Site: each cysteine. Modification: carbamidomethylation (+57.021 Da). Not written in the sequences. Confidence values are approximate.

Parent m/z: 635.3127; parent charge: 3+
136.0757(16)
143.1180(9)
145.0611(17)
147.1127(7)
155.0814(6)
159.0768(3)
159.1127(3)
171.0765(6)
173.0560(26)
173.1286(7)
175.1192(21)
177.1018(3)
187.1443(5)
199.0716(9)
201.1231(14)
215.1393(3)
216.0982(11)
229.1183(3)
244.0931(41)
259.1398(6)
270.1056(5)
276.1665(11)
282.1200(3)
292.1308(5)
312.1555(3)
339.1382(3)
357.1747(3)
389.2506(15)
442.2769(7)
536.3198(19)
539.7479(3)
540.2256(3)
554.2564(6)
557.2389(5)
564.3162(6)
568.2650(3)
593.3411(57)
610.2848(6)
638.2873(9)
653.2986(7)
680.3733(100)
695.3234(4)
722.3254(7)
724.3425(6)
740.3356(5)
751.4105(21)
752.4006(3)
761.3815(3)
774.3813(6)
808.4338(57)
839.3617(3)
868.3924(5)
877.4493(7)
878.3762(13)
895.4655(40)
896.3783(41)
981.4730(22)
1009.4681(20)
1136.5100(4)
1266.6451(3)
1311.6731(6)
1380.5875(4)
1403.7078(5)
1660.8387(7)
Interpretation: DGALSGHGGSGLSGASGFITR (prob. 0.99)
Modified residues: none | Elemental formula: C79H126N26O29 | Error: -1.1 ppm | Measured neutral mass: 1902.916 Da | Order not shown by the fragments: D1-G2, S5-G6, G8-S10
Ions assigned: y(6) at 680.3733, y(8) at 808.4338, y(5) at 593.3411, b(3) at 244.0931, b(11) at 896.3783, y(9) at 895.4655, b(2) at 173.0560, a(12) at 981.4730, y(1) at 175.1192, y(7) at 751.4105, b(12) at 1009.4681, y(4) at 536.3198, a(2) at 145.0611, y(3) at 389.2506, int LS at 201.1231, b(11)-18 at 878.3762, y(2) at 276.1665, a(3) at 216.0982, b(7) at 638.2873, y(9)-18 at 877.4493, int LS-28 at 173.1286, y(18) at 1660.8387, y(17)^2 at 774.3813, y(2)-17 at 259.1398, int IT-28 at 187.1443, a(11) at 868.3924, y(15) at 1403.7078, int SGF at 292.1308, y(14) at 1266.6451, b(4) at 357.1747, int AS at 159.0768, int SGH at 282.1200, b(13)-18^2 at 539.7479, b(14)-18^2 at 568.2650, b(10) at 839.3617, int IT at 215.1393

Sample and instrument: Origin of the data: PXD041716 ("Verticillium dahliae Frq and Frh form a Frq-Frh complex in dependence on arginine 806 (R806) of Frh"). organism=Verticillium dahliae JR2. Experimental condition: strain: JR2; material: mycelium; medium: simulated xylem medium; time: 2 days; extract: GFP pull-down eluate. Proteolysis: trypsin. MS instrument: Q Exactive HF. Fragment m/z values are singly charged equivalents where a charge could be assigned, and as recorded otherwise.